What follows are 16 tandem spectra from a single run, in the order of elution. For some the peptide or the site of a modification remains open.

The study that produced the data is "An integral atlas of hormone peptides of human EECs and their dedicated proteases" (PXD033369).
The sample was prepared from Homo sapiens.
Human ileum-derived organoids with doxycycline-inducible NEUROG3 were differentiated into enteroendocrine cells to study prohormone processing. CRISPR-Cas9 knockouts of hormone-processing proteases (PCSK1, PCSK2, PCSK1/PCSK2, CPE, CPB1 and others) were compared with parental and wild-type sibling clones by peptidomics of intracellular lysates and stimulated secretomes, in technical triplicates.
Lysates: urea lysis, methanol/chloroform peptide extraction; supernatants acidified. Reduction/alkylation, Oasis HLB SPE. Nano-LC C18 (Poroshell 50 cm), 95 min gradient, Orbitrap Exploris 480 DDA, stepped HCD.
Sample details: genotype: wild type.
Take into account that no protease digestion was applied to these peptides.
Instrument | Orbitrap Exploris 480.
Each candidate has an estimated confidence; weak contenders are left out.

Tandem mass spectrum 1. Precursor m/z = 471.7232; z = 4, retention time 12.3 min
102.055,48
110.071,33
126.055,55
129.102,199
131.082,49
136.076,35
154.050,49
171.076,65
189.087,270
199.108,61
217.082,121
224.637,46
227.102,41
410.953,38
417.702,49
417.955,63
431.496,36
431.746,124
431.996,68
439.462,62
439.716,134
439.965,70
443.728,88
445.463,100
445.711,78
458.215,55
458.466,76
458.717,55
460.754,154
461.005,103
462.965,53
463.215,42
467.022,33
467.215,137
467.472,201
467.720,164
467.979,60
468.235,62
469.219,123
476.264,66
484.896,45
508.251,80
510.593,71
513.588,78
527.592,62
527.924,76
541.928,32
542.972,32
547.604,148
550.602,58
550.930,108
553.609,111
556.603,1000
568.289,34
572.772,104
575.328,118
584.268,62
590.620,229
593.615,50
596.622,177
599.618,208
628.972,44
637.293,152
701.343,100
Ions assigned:
102.055	imm E
136.076	imm Y
189.087	a2
217.082	b2
417.702	y13++++
417.955	y13++++ 13C
467.215	prec-H2O++++
469.219	y7++
484.896	y11+++
527.592	y12+++
527.924	y12+++ 13C
556.603	y13+++
584.268	b10++
599.618	y14+++
Proposed peptide: SESKRETEYGPC[+57.0215]RRE 90%

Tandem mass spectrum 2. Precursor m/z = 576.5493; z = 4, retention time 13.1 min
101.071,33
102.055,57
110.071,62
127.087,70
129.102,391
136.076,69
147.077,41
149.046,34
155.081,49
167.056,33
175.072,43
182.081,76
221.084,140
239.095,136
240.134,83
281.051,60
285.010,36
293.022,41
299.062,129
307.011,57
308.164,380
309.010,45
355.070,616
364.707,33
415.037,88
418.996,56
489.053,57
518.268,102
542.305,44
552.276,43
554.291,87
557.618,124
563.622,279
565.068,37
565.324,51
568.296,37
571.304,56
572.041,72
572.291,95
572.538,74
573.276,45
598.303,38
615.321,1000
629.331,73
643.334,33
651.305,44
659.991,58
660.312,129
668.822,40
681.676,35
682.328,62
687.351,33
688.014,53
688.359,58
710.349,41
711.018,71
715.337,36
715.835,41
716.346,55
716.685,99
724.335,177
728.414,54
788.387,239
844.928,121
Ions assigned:
101.071	imm Q
102.055	imm E
127.087	int. PG-CO
147.077	a2
155.081	int. PG
175.072	b2
308.164	y6++
364.707	y7++
518.268	y5
552.276	b11++
563.622	b16+++
572.041	prec-H2O++++
572.291	prec-NH3++++
572.538	prec-NH3++++ 13C
598.303	y6-NH3
615.321	y6
629.331	y12++
651.305	b13-H2O++
660.312	b13++
710.349	b21+++
715.337	b14-H2O++
715.835	b14-H2O++ 13C
724.335	b14++
728.414	y7
788.387	b15++
844.928	b16++
Proposed peptide: SSEKKATEGQGSEQKIPGATNR 90%

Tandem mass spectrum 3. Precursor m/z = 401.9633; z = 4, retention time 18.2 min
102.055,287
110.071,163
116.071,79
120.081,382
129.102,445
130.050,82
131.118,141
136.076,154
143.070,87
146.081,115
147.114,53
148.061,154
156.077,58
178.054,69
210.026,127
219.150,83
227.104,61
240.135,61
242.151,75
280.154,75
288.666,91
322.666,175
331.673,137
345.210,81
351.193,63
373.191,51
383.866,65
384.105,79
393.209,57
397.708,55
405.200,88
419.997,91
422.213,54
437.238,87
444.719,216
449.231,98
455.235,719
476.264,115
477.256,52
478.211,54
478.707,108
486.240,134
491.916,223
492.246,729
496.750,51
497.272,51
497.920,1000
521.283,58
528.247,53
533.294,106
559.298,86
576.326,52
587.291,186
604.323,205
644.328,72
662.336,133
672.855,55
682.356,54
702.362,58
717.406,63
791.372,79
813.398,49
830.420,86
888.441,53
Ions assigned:
102.055	imm E
130.050	y1-H2O
136.076	imm Y
148.061	y1
242.151	b2
322.666	y5-H2O++
331.673	y5++
397.708	prec-NH3++++
405.200	y3
422.213	y10+++
444.719	y7++
455.235	y11+++
476.264	int. VRGY
497.920	y12+++
533.294	y4
644.328	y5-H2O
662.336	y5
682.356	y11++
717.406	b6
791.372	y6
888.441	y7
Proposed peptide: LQVRGYPEEKKEE 99%

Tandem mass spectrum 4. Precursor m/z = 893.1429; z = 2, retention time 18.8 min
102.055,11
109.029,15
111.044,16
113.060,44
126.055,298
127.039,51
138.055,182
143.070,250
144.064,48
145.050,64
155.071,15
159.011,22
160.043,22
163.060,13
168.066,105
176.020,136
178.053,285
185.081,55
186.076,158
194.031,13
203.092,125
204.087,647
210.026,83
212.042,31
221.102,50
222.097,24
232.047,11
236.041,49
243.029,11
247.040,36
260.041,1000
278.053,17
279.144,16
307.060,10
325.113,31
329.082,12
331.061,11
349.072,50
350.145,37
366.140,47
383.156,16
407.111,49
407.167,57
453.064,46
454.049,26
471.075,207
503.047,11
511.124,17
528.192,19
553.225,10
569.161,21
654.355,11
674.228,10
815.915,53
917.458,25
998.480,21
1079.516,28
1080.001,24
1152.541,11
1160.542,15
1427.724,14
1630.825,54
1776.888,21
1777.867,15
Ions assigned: no ion series assigned
Proposed peptide: no peptide assigned

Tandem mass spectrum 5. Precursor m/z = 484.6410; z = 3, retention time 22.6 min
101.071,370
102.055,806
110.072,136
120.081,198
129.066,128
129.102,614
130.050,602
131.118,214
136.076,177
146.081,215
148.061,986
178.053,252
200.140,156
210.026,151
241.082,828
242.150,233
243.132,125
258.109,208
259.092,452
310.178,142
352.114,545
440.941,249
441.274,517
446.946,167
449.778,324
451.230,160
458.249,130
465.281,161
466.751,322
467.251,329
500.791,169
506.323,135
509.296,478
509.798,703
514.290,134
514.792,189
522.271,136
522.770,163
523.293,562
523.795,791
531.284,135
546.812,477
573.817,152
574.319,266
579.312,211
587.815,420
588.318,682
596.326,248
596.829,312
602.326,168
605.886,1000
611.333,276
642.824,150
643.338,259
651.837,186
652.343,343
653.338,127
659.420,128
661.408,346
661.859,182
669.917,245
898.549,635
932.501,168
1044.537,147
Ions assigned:
101.071	imm Q
102.055	imm E
130.050	y1-H2O
148.061	y1
242.150	b2
446.946	y12+++
449.778	y8++
506.323	y9++
605.886	y11++
661.408	y12-NH3++
669.917	y12++
898.549	y8
Proposed peptide: IQAKIPGLKRKAE 90%

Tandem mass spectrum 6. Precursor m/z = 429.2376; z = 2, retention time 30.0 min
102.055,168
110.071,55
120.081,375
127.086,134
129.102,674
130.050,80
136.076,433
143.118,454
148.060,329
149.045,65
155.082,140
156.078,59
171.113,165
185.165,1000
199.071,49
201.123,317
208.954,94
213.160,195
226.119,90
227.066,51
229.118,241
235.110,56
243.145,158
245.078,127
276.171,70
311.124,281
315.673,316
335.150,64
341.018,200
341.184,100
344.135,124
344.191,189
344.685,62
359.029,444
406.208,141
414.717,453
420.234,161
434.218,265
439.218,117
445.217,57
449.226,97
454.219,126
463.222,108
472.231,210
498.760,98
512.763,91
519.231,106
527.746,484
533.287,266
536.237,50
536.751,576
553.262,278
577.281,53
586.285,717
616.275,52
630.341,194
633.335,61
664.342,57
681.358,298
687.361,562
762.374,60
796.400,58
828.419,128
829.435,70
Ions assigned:
143.118	a2
171.113	b2
315.673	y5++
335.150	y2
420.234	prec-H2O++
434.218	y3
533.287	y4
630.341	y5
687.361	y6
Proposed peptide: GLGPVVRC[+57.0215] 95%

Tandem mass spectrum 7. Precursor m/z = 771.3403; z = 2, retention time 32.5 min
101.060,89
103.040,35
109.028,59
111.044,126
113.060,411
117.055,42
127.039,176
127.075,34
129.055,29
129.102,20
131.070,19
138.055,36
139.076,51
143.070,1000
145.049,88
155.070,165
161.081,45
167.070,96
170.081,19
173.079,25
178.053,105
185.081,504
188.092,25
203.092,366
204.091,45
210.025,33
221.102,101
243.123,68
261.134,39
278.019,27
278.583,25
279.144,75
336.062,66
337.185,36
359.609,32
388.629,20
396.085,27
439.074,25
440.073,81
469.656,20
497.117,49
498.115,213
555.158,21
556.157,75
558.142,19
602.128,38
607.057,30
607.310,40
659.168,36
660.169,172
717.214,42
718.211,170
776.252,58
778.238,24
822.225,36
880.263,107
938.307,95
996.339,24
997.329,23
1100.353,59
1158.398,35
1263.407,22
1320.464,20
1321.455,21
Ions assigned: no ion series assigned
Proposed peptide: no reliable match

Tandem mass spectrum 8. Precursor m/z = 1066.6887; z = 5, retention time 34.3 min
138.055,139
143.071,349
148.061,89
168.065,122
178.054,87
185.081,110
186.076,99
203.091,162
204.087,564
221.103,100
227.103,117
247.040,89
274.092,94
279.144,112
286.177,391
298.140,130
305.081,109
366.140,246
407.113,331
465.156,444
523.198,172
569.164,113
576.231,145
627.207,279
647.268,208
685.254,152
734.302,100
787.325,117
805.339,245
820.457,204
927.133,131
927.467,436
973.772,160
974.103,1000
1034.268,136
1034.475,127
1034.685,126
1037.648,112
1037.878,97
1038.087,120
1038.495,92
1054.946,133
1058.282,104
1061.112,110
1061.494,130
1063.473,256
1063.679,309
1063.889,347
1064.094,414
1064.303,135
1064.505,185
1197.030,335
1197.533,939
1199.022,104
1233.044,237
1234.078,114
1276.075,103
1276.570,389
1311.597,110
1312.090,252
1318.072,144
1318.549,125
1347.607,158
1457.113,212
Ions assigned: no ion series assigned
Proposed peptide: not identified

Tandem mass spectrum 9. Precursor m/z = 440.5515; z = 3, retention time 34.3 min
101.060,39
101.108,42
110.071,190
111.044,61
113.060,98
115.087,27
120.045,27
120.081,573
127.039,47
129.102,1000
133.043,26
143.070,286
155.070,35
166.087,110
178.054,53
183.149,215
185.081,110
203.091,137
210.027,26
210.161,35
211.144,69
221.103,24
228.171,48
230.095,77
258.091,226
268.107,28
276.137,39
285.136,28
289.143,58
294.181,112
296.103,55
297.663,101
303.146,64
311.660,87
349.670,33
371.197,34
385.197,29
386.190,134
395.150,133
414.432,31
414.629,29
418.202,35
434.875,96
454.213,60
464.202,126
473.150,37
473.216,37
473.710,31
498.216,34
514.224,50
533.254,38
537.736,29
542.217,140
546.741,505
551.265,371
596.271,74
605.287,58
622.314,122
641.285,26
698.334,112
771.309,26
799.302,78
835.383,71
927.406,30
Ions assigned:
101.108	a1
110.071	imm H
120.081	imm F
133.043	imm C(cam)
166.087	y1
210.161	b2-H2O
211.144	b2-NH3
228.171	b2
230.095	int. PC[+57.0215]-CO
258.091	int. PC[+57.0215]
276.137	y4++
285.136	int. HF
294.181	y2
303.146	b5-NH3++
311.660	b5++
349.670	y5++
385.197	b6++
395.150	int. PC[+57.0215]H
418.202	y6++
434.875	prec-NH3+++
454.213	y3
498.216	y7++
533.254	y4-H2O
542.217	int. PC[+57.0215]HF
546.741	y8++
551.265	y4
596.271	y9++
605.287	b5-NH3
622.314	b5
698.334	y5
799.302	int. PC[+57.0215]HFPC[+57.0215]
Proposed peptide: KVPC[+57.0215]HFPC[+57.0215]KF 99%

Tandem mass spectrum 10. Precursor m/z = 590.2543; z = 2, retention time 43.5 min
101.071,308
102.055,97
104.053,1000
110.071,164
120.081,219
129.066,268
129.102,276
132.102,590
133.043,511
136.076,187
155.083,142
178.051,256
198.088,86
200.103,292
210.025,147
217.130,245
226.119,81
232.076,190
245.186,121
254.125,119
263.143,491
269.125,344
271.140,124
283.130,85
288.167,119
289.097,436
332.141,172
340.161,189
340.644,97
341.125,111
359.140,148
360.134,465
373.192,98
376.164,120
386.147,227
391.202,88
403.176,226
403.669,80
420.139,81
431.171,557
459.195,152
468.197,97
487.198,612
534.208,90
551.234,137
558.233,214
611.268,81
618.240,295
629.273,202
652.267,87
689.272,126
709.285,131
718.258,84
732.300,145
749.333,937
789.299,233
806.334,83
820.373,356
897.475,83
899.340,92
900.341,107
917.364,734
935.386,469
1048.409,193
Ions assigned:
101.071	a2
104.053	imm M
129.066	b2
132.102	y1
133.043	imm C(cam)
200.103	b3
232.076	int. AC[+57.0215]
263.143	y2
289.097	int. C[+57.0215]Q
332.141	a4
359.140	int. PTC[+57.0215]
360.134	b4
373.192	y3-H2O
391.202	y3
403.176	a5
420.139	int. C[+57.0215]QM
431.171	b5
487.198	int. PTC[+57.0215]Q
534.208	y4-NH3
551.234	y4
611.268	b7-H2O
618.240	int. PTC[+57.0215]QM
629.273	b7
732.300	y6-NH3
749.333	y6
789.299	b8
820.373	y7
900.341	b9-NH3
917.364	b9
1048.409	b10
Proposed peptide: GAAC[+57.0215]APTC[+57.0215]QML 99%

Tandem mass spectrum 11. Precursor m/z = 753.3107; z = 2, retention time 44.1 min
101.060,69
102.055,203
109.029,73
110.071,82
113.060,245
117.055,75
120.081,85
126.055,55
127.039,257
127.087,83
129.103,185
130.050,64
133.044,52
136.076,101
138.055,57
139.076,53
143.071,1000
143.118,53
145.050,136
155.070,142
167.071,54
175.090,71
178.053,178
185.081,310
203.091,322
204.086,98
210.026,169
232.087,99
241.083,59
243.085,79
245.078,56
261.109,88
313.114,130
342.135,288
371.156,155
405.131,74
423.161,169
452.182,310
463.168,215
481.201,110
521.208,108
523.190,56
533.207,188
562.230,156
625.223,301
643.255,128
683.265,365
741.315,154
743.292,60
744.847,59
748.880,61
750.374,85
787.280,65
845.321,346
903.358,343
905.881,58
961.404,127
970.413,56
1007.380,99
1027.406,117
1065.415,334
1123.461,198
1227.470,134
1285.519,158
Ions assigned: no ion series assigned
Proposed peptide: unassigned

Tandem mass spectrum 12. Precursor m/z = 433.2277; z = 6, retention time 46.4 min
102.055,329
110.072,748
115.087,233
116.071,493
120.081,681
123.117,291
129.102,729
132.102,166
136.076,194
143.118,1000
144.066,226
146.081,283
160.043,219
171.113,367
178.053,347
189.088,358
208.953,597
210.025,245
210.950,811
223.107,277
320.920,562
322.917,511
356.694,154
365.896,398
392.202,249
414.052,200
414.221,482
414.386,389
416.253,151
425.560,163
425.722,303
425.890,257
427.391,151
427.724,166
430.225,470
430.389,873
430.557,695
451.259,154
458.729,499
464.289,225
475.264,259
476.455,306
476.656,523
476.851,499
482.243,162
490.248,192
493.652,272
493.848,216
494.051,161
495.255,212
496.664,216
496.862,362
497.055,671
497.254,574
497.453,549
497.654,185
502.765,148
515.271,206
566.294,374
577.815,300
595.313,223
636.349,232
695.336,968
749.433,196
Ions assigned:
102.055	imm E
110.072	imm H
120.081	imm F
132.102	y1
171.113	y2-H2O
189.088	a2
356.694	y6-H2O++
414.052	y21^6
414.221	y21^6 13C
414.386	y21^6 13C2
430.225	y7++
430.389	prec-NH3^6
430.557	prec-NH3^6 13C
458.729	y8++
464.289	y4
482.243	b4
515.271	y9++
595.313	y15+++
Proposed peptide: DTHKSEIAHRFKDLGEEHFKGL 90%

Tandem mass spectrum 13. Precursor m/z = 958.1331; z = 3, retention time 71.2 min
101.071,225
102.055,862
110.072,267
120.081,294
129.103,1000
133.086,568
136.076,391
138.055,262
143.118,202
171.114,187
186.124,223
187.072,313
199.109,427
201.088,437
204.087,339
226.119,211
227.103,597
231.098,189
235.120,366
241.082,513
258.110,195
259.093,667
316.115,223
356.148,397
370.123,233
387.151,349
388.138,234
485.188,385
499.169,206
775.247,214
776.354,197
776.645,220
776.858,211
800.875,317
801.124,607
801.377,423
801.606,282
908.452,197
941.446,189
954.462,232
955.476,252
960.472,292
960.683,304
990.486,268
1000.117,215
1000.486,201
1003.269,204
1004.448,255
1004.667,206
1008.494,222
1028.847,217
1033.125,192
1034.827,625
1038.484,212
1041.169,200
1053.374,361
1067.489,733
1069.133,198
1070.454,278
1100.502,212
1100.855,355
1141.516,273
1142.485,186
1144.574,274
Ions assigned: no ion series assigned
Proposed peptide: unidentified

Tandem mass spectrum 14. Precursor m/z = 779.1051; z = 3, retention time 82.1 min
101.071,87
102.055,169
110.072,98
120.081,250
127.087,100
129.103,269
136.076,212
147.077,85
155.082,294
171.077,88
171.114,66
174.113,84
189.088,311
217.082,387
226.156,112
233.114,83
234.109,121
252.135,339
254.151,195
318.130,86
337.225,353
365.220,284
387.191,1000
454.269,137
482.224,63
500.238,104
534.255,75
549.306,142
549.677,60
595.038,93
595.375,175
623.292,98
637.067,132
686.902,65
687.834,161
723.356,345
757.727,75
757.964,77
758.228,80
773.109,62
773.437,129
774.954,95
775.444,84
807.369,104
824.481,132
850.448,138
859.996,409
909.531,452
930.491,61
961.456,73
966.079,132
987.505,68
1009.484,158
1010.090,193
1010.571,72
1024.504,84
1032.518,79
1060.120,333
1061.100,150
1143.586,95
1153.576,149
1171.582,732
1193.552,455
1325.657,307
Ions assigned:
101.071	imm Q
102.055	imm E
136.076	imm Y
147.077	y1
189.088	a2
217.082	b2
234.109	y2
318.130	b3
500.238	b5-H2O
824.481	y14++
859.996	y15++
909.531	y16++
966.079	y17++
1060.120	y19++
Proposed peptide: SETSLVAVVYLSRQDKIVISQ 90%
Probably co-isolated: GPPIPSPGFSSFPGVD (2+), giving b2 155.082, y2 233.114, b3 252.135, b4 365.220, y4 387.191, y5 534.255, b6 549.306, b9 850.448, b12 1171.582, y12 1193.552, b14 1325.657

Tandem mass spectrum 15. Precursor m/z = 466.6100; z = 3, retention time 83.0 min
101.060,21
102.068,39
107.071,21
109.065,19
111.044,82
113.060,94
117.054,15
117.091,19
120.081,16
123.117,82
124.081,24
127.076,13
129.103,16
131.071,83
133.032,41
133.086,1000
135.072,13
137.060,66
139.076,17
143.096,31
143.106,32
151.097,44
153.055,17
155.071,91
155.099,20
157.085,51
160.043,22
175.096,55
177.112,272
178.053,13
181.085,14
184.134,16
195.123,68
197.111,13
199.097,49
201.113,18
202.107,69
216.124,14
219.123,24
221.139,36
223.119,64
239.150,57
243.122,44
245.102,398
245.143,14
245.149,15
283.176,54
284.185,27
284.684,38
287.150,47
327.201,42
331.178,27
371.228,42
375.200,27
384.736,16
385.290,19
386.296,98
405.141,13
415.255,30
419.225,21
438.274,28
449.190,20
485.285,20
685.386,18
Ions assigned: no ion series assigned
Proposed peptide: unknown

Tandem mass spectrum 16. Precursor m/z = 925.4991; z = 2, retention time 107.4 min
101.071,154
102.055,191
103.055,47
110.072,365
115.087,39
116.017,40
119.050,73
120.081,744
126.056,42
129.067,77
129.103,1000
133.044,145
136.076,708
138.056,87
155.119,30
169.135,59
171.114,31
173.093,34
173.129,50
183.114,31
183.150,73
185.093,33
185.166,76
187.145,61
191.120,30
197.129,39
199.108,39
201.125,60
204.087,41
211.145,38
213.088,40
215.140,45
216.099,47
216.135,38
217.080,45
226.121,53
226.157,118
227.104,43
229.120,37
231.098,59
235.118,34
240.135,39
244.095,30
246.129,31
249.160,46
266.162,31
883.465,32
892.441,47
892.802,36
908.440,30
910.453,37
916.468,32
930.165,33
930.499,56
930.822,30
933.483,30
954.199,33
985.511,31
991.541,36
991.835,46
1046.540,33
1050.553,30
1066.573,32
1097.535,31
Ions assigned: no ion series assigned
Proposed peptide: not identified